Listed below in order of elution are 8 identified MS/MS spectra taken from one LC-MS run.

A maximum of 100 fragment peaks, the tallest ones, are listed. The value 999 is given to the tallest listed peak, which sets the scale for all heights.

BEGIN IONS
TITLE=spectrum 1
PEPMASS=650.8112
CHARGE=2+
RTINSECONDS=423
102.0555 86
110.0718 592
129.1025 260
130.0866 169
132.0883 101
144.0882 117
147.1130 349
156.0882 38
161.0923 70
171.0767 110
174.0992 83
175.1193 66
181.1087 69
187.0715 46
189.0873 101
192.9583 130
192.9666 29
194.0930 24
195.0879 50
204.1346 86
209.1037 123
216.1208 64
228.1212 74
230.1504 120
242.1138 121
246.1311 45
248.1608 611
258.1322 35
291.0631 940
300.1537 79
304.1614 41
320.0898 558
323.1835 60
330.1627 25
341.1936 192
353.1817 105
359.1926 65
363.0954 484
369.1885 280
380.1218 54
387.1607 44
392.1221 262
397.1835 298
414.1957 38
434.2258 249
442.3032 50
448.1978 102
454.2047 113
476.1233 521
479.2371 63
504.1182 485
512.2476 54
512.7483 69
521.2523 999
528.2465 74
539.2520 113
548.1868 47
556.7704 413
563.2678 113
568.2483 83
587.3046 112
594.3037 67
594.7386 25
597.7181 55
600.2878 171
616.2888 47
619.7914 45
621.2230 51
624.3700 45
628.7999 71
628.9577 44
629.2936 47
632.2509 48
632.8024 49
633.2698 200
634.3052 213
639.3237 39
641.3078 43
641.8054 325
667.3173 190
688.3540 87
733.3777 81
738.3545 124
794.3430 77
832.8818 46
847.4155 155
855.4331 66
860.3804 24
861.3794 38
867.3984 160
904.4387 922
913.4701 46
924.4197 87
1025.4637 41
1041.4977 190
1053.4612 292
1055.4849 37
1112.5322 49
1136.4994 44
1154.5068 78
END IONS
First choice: TSAHGNVAEGETK - 99%
PTMs: none
Formula: C52H85N17O22
Taxon: Homo sapiens
Annotation: y1 = 147.1130, y2 = 248.1608, y4 = 434.2258, y5 = 563.2678, y6 = 634.3052, y7 = 733.3777, y8 = 847.4155, y9 = 904.4387, y10 = 1041.4977, y10(2+) = 521.2523, y11 = 1112.5322, y11(2+) = 556.7704, y12(2+) = 600.2878, b2 = 189.0873, b4 = 397.1835, b5 = 454.2047, b6 = 568.2483, b7 = 667.3173, b8 = 738.3545, b9 = 867.3984, b10 = 924.4197, b11 = 1053.4612, b12 = 1154.5068, y1-H2O = 129.1025, y1-NH3 = 130.0866, y2-H2O = 230.1504, y3-H2O = 359.1926, y6-H2O = 616.2888, y10-H2O(2+) = 512.2476, b2-H2O = 171.0767, b3-H2O = 242.1138, b12-H2O = 1136.4994, a2 = 161.0923, a4 = 369.1885, a7 = 639.3237, a11 = 1025.4637, precursor-H2O(2+) = 641.8054, int AH-CO = 181.1087, int EG = 187.0715, int HG = 195.0879, int AH = 209.1037, int VAE = 300.1537, int NVAE = 414.1957, imm(E) = 102.0555, imm(H) = 110.0718, y10-H2O(2+) 13C = 512.7483

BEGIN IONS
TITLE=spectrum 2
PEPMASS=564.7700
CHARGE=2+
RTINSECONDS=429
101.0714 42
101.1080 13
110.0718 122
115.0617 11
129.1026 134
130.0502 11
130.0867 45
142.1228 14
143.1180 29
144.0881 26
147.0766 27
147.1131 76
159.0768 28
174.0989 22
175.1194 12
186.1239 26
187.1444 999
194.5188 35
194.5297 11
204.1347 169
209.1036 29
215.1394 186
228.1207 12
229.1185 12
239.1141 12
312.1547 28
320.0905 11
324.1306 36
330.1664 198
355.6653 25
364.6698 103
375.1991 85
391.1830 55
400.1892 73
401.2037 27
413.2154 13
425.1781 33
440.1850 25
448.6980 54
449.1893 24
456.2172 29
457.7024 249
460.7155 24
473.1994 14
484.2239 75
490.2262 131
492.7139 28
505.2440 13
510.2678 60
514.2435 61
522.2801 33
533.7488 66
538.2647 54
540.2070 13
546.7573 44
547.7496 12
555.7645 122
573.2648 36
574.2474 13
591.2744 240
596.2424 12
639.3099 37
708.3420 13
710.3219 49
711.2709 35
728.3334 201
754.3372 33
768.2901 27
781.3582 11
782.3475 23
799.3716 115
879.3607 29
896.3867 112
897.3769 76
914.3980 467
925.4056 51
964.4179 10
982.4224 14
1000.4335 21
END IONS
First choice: TIDAHTN[Deamidated]GNGK - 85%; alternatively TIDAHTNGN[Deamidated]GK - 10%
The site of the modification is ambiguous.
PTMs: deamidation on N7
Formula: C45H73N15O19
Taxon: Homo sapiens
Annotation for the leading candidate: y1 = 147.1131, y2 = 204.1347, y4 = 375.1991, y5 = 490.2262, y6 = 591.2744, y7 = 728.3334, y7(2+) = 364.6698, y8 = 799.3716, y8(2+) = 400.1892, y9 = 914.3980, y9(2+) = 457.7024, y10(2+) = 514.2435, b2 = 215.1394, b3 = 330.1664, b4 = 401.2037, b5 = 538.2647, b6 = 639.3099, b7 = 754.3372, b9 = 925.4056, b10 = 982.4224, y1-H2O = 129.1026, y1-NH3 = 130.0867, y2-H2O = 186.1239, y5-NH3 = 473.1994, y6-H2O = 573.2648, y6-NH3 = 574.2474, y7-H2O = 710.3219, y7-H2O(2+) = 355.6653, y8-H2O = 781.3582, y8-NH3 = 782.3475, y8-H2O(2+) = 391.1830, y9-H2O = 896.3867, y9-NH3 = 897.3769, y9-H2O(2+) = 448.6980, y9-NH3(2+) = 449.1893, y10-H2O(2+) = 505.2440, b3-H2O = 312.1547, b10-H2O = 964.4179, a2 = 187.1444, a5 = 510.2678, precursor-H2O(2+) = 555.7645, int AH = 209.1036, int ID = 229.1185, int HT = 239.1141, int DAH = 324.1306, int DAHT = 425.1781, imm(K) = 101.1080, imm(H) = 110.0718

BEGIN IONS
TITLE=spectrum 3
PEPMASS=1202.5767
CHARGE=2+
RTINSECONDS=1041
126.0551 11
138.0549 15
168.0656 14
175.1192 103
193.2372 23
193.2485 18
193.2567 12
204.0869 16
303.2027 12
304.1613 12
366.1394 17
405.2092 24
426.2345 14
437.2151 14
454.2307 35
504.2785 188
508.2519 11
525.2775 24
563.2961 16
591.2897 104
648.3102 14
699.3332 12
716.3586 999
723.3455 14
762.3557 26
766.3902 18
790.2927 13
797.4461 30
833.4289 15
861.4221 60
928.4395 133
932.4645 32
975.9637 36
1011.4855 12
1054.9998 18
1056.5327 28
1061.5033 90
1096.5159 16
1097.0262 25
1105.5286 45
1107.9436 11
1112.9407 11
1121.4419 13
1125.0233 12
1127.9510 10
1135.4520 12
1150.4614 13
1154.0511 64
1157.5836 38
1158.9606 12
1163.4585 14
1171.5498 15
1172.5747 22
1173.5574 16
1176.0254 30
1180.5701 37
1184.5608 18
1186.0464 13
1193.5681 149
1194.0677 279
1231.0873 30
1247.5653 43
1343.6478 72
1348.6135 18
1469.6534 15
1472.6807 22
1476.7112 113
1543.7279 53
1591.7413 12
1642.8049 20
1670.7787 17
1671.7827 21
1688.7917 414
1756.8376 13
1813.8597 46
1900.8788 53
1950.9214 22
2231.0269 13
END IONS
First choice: PPTSAHGNVAEGETKPDPDVTER - 99%
PTMs: none
Formula: C100H158N30O39
Taxon: Homo sapiens
Annotation: y1 = 175.1192, y2 = 304.1613, y3 = 405.2092, y4 = 504.2785, y6 = 716.3586, y8 = 928.4395, y9 = 1056.5327, y10 = 1157.5836, y12 = 1343.6478, y13 = 1472.6807, y14 = 1543.7279, y15 = 1642.8049, y16 = 1756.8376, y17 = 1813.8597, y18 = 1950.9214, y18(2+) = 975.9637, y19(2+) = 1011.4855, y20(2+) = 1054.9998, y21(2+) = 1105.5286, y22(2+) = 1154.0511, b5 = 454.2307, b6 = 591.2897, b7 = 648.3102, b8 = 762.3557, b9 = 861.4221, b10 = 932.4645, b11 = 1061.5033, b13 = 1247.5653, b14 = 1348.6135, b15 = 1476.7112, b17 = 1688.7917, b19 = 1900.8788, y6-NH3 = 699.3332, y21-H2O(2+) = 1096.5159, b17-H2O = 1670.7787, a5 = 426.2345, a6 = 563.2961, a9 = 833.4289, precursor-H2O(2+) = 1193.5681, precursor-NH3(2+) = 1194.0677, y21-H2O(2+) 13C = 1097.0262, b17-H2O 13C = 1671.7827

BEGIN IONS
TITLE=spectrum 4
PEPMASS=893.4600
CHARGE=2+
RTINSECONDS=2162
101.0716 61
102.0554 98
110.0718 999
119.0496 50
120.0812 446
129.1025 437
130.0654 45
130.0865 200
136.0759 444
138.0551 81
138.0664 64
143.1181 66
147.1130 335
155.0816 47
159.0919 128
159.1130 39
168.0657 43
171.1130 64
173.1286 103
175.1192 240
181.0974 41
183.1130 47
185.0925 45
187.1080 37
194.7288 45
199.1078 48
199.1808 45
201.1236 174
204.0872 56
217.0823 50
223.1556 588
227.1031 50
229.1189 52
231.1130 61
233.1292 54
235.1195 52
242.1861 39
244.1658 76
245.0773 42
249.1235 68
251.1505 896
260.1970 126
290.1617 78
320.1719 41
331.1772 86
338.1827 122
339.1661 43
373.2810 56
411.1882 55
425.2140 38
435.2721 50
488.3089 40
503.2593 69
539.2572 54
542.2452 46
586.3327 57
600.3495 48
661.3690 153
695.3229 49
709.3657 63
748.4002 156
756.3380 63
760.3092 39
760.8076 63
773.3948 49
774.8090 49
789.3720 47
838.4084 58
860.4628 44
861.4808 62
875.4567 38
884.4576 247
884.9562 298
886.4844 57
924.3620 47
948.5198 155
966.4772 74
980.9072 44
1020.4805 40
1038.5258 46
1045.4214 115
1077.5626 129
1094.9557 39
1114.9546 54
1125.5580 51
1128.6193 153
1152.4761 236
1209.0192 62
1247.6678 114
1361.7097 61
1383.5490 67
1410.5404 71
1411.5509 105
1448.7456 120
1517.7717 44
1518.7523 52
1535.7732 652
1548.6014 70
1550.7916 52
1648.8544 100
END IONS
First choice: HLSSNGLESLSPEFLR - 99%
PTMs: none
Formula: C78H124N22O26
Taxon: Homo sapiens
Annotation: y1 = 175.1192, y3 = 435.2721, y5 = 661.3690, y6 = 748.4002, y7 = 861.4808, y8 = 948.5198, y9 = 1077.5626, y11 = 1247.6678, y12 = 1361.7097, y13 = 1448.7456, y14 = 1535.7732, y15 = 1648.8544, b2 = 251.1505, b3 = 338.1827, b4 = 425.2140, b5 = 539.2572, b7 = 709.3657, b8 = 838.4084, b10 = 1038.5258, b11 = 1125.5580, y14-H2O = 1517.7717, y14-NH3 = 1518.7523, b3-H2O = 320.1719, a2 = 223.1556, precursor-H2O(2+) = 884.4576, precursor-NH3(2+) = 884.9562, int GL-CO = 143.1181, int GL = 171.1130, int LS-CO = 173.1286, int LS-H2O = 183.1130, int SP = 185.0925, int PE-CO = 199.1078, int LS = 201.1236, int ES = 217.0823, int PE = 227.1031, imm(E) = 102.0554, imm(H) = 110.0718, imm(F) = 120.0812

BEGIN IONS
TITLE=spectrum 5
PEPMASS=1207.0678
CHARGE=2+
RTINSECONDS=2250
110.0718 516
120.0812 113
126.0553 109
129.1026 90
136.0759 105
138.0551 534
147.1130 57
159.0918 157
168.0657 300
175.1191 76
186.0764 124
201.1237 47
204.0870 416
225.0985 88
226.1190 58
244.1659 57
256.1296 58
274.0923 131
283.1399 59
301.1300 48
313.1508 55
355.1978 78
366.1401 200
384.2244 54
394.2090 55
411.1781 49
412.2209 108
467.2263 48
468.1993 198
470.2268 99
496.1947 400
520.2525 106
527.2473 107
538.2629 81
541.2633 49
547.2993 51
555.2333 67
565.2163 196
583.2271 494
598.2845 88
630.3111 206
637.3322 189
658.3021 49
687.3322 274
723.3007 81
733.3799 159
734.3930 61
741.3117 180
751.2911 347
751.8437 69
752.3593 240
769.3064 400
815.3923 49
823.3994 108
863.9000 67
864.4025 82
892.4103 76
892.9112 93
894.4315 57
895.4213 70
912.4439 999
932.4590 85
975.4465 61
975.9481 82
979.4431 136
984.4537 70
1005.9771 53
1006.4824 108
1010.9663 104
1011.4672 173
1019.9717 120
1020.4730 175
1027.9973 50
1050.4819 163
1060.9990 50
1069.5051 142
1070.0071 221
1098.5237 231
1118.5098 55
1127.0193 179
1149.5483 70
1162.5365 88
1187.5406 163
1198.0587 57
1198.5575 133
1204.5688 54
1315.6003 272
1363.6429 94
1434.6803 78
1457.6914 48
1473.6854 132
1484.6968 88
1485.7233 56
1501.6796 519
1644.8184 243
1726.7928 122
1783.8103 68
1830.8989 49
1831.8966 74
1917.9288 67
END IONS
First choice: DGWHSWPIAHQWPQGPSAVDAA - 99%
PTMs: none
Formula: C111H149N31O31
Taxon: Homo sapiens
Annotation: y7 = 630.3111, y8 = 687.3322, y9 = 815.3923, y10 = 912.4439, y11 = 1098.5237, y13 = 1363.6429, y14 = 1434.6803, y16 = 1644.8184, y17 = 1830.8989, y18 = 1917.9288, y19(2+) = 1027.9973, y21(2+) = 1149.5483, b4 = 496.1947, b5 = 583.2271, b6 = 769.3064, b8 = 979.4431, b9 = 1050.4819, b10 = 1187.5406, b11 = 1315.6003, b11(2+) = 658.3021, b12 = 1501.6796, b14 = 1726.7928, b14(2+) = 863.9000, b15 = 1783.8103, b15(2+) = 892.4103, b17(2+) = 984.4537, b18(2+) = 1019.9717, b19(2+) = 1069.5051, b20(2+) = 1127.0193, b21(2+) = 1162.5365, y10-H2O = 894.4315, y10-NH3 = 895.4213, b5-H2O = 565.2163, b6-H2O = 751.2911, b17-H2O(2+) = 975.4465, b17-NH3(2+) = 975.9481, b18-H2O(2+) = 1010.9663, b18-NH3(2+) = 1011.4672, b19-NH3(2+) = 1060.9990, b20-NH3(2+) = 1118.5098, a4 = 468.1993, a5 = 555.2333, a6 = 741.3117, a12 = 1473.6854, precursor-H2O(2+) = 1198.0587, precursor-NH3(2+) = 1198.5575, int HS = 225.0985, int PQ = 226.1190, int PSA = 256.1296, int PQG = 283.1399, int GPSA = 313.1508, int PSAV = 355.1978, int WHS = 411.1781, int PQGPS = 467.2263, int PSAVD = 470.2268, int PQGPSA = 538.2629, int PSAVDA = 541.2633, int PIAHQ = 547.2993, int PIAHQW = 733.3799, imm(H) = 110.0718, imm(W) = 159.0918, b14(2+) 13C = 864.4025, b15(2+) 13C = 892.9112, b18(2+) 13C = 1020.4730, b19(2+) 13C = 1070.0071, y17 13C = 1831.8966

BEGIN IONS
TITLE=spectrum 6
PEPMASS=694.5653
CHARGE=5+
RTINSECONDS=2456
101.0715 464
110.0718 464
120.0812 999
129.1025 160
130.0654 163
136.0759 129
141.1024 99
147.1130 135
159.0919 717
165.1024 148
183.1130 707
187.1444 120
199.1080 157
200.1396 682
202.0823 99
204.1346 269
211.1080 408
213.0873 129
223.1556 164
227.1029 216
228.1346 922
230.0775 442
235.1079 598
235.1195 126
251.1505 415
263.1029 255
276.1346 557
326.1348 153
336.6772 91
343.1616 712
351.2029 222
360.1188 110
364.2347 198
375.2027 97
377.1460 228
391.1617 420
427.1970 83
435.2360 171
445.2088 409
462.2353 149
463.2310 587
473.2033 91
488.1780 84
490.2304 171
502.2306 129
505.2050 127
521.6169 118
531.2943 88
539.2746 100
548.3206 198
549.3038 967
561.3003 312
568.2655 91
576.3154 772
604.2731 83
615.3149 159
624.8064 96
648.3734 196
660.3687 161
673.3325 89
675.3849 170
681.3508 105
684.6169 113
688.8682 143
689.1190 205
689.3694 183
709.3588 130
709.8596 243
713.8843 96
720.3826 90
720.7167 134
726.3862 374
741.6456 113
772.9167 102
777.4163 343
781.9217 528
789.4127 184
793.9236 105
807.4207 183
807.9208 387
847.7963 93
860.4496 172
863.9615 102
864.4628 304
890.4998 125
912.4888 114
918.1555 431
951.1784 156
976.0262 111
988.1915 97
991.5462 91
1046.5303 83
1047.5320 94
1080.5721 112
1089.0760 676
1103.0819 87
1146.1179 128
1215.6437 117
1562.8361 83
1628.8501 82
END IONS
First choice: LNDFQVPDLHIPEFQLPHISHTIEVPTFGK - 99%
PTMs: none
Formula: C162H242N40O45
Taxon: Homo sapiens
Annotation: y1 = 147.1130, y2 = 204.1346, y3 = 351.2029, y5 = 549.3038, y6 = 648.3734, y7 = 777.4163, y8 = 890.4998, y9 = 991.5462, y11 = 1215.6437, y14 = 1562.8361, y14(2+) = 781.9217, y14(3+) = 521.6169, y17(2+) = 976.0262, y19(2+) = 1089.0760, y19(3+) = 726.3862, y24(3+) = 918.1555, y25(3+) = 951.1784, b2 = 228.1346, b3 = 343.1616, b4 = 490.2304, b22(3+) = 860.4496, y1-H2O = 129.1025, y5-H2O = 531.2943, y14-H2O(2+) = 772.9167, y19-NH3(2+) = 1080.5721, b2-NH3 = 211.1080, b3-NH3 = 326.1348, b4-NH3 = 473.2033, a2 = 200.1396, a4 = 462.2353, int PT = 199.1080, int ND-CO = 202.0823, int PD = 213.0873, int LH-CO = 223.1556, int PE = 227.1029, int ND = 230.0775, int DF-CO = 235.1079, int PH = 235.1195, int LH = 251.1505, int DF = 263.1029, int FQ = 276.1346, int LHI = 364.2347, int FQV = 375.2027, int NDF = 377.1460, int DFQ = 391.1617, int PHIS = 435.2360, int PDLH = 463.2310, int PEFQ = 502.2306, int NDFQ = 505.2050, int PDLHI = 576.3154, int PEFQL = 615.3149, imm(Q) = 101.0715, imm(H) = 110.0718, imm(F) = 120.0812

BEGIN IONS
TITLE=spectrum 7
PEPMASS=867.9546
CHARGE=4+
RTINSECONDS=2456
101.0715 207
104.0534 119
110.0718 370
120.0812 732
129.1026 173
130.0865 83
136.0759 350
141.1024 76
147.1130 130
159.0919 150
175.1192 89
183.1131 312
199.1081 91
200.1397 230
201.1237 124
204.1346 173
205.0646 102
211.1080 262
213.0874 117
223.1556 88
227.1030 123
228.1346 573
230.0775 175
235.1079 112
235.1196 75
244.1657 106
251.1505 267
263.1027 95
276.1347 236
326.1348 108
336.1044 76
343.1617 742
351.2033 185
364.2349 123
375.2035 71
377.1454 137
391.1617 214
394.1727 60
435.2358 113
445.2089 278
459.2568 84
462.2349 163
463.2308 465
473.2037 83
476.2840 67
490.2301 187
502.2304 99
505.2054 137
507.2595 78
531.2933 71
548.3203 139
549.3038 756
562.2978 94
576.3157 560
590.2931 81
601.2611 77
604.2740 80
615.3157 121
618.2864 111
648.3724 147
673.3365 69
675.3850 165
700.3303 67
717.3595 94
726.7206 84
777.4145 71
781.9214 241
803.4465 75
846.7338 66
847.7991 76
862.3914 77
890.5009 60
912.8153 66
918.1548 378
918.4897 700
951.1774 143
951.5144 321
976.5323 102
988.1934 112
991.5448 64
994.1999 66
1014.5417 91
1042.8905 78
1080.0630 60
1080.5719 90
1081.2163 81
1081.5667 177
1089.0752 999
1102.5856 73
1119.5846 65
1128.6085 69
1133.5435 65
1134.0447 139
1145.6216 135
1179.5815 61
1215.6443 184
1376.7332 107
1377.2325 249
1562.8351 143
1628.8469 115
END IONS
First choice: LNDFQVPDLHIPEFQLPHISHTIEVPTFGK - 99%
PTMs: none
Formula: C162H242N40O45
Taxon: Homo sapiens
Annotation: y1 = 147.1130, y2 = 204.1346, y3 = 351.2033, y5 = 549.3038, y6 = 648.3724, y7 = 777.4145, y8 = 890.5009, y9 = 991.5448, y10 = 1128.6085, y11 = 1215.6443, y14 = 1562.8351, y14(2+) = 781.9214, y19(2+) = 1089.0752, y20(2+) = 1145.6216, y24(2+) = 1376.7332, y24(3+) = 918.1548, y25(3+) = 951.1774, y27(3+) = 1042.8905, b2 = 228.1346, b3 = 343.1617, b4 = 490.2301, b5 = 618.2864, b6 = 717.3595, b10 = 1179.5815, b10(2+) = 590.2931, y1-H2O = 129.1026, y1-NH3 = 130.0865, y5-H2O = 531.2933, y19-H2O(2+) = 1080.0630, b2-NH3 = 211.1080, b3-NH3 = 326.1348, b4-NH3 = 473.2037, b5-NH3 = 601.2611, b6-NH3 = 700.3303, a2 = 200.1397, a4 = 462.2349, int IS-H2O = 183.1131, int PT = 199.1081, int IS = 201.1237, int PD = 213.0874, int LH-CO = 223.1556, int PE = 227.1030, int ND = 230.0775, int DF-CO = 235.1079, int PH = 235.1196, int LH = 251.1505, int DF = 263.1027, int FQ = 276.1347, int LHI = 364.2349, int FQV = 375.2035, int NDF = 377.1454, int DFQ = 391.1617, int PHIS = 435.2358, int PDLH = 463.2308, int PEFQ = 502.2304, int NDFQ = 505.2054, int PDLHI = 576.3157, int PEFQL = 615.3157, imm(Q) = 101.0715, imm(H) = 110.0718, imm(F) = 120.0812, y24(3+) 13C = 918.4897, y25(3+) 13C = 951.5144, y19-H2O(2+) 13C = 1080.5719, y24(2+) 13C = 1377.2325

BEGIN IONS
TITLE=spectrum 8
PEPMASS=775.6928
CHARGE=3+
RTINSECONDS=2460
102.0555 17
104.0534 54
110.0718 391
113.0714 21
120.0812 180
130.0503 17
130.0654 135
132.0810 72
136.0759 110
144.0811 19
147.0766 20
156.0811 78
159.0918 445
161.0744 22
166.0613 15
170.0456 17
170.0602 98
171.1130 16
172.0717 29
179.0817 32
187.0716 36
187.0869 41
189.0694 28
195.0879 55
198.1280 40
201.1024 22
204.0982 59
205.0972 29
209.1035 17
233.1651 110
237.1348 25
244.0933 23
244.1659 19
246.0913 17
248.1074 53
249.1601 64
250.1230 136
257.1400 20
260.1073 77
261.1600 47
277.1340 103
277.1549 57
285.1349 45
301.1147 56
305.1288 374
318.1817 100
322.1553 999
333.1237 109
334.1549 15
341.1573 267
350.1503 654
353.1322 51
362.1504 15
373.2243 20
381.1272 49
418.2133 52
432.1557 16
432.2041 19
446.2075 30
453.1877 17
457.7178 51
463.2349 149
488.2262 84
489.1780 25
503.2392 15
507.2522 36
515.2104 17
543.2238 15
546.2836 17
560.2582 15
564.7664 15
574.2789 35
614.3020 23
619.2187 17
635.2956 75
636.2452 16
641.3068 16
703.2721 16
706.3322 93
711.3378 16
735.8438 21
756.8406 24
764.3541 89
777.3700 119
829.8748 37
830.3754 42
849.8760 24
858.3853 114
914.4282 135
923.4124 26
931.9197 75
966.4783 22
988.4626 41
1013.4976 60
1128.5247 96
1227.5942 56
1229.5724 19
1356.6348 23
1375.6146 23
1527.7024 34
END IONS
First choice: WYLFGMGNEVDVHAAFFHGQ - 99%
PTMs: none
Formula: C110H145N27O28S
Taxon: Homo sapiens
Annotation: y1 = 147.0766, y2 = 204.0982, y3 = 341.1573, y4 = 488.2262, y5 = 635.2956, y6 = 706.3322, y7 = 777.3700, y8 = 914.4282, y8(2+) = 457.7178, y9 = 1013.4976, y9(2+) = 507.2522, y10 = 1128.5247, y10(2+) = 564.7664, y11 = 1227.5942, y11(2+) = 614.3020, y12 = 1356.6348, y13(2+) = 735.8438, y14 = 1527.7024, y14(2+) = 764.3541, y15(2+) = 829.8748, y16(2+) = 858.3853, y17(2+) = 931.9197, y18(2+) = 988.4626, b2 = 350.1503, b3 = 463.2349, y1-NH3 = 130.0503, y2-NH3 = 187.0716, y16-NH3(2+) = 849.8760, y17-NH3(2+) = 923.4124, a2 = 322.1553, int GM-CO = 161.0744, int GN = 172.0717, int GM = 189.0694, int HG = 195.0879, int FG = 205.0972, int HA = 209.1035, int LF-CO = 233.1651, int VH = 237.1348, int NE = 244.0933, int GMG = 246.0913, int YL-CO = 249.1601, int FH-CO = 257.1400, int LF = 261.1600, int YL = 277.1549, int FH = 285.1349, int GNE = 301.1147, int LFG = 318.1817, int MGNE = 432.1557, int FFH = 432.2041, int AFFH = 503.2392, imm(E) = 102.0555, imm(M) = 104.0534, imm(H) = 110.0718, imm(F) = 120.0812, imm(Y) = 136.0759, imm(W) = 159.0918, y15(2+) 13C = 830.3754

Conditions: Biological source: Homo sapiens. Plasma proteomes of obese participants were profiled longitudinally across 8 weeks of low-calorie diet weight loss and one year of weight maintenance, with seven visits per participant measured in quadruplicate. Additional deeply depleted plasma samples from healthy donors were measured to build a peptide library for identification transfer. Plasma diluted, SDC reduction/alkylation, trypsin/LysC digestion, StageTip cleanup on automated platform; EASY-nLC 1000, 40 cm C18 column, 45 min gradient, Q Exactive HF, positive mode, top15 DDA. Sample conditions: material: blood plasma. Peptides were fragmented with HCD.